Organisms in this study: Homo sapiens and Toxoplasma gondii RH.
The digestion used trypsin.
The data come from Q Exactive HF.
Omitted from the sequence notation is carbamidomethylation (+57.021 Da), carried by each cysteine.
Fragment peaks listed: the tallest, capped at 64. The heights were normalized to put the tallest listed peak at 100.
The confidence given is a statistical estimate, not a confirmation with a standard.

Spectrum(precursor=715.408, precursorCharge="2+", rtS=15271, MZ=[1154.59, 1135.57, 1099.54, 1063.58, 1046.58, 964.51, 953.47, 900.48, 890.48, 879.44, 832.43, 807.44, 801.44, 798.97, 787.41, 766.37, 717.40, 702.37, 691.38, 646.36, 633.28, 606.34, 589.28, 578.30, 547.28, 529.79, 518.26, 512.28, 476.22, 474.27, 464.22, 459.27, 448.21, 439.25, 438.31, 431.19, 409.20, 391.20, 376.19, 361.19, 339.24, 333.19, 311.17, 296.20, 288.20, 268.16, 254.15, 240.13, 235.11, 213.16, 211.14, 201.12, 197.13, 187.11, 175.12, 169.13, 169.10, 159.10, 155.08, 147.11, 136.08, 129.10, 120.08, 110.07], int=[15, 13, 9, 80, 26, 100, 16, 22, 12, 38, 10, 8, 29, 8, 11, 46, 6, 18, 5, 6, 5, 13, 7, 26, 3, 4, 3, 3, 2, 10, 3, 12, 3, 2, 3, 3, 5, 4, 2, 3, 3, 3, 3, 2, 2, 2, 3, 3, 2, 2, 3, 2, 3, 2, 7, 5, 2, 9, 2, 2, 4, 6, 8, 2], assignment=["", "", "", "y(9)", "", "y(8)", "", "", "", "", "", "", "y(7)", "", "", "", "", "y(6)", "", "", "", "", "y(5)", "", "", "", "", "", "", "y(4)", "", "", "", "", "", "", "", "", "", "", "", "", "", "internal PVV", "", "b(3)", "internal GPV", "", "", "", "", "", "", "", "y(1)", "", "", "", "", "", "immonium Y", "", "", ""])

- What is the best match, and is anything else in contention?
  LGPVVYVLDLADR - high

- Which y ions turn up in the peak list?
  y1, y4, y5, y6, y7, y8 and y9.

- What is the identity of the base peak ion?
  Peak m/z 964.51 -> y(8): the last 8 residues (YVLDLADR), charge 1+.

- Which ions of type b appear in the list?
  b3.

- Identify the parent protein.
  E3 ubiquitin-protein ligase MARCHF5 (MARCHF5, Q9NX47, Homo sapiens), residues 79 to 91.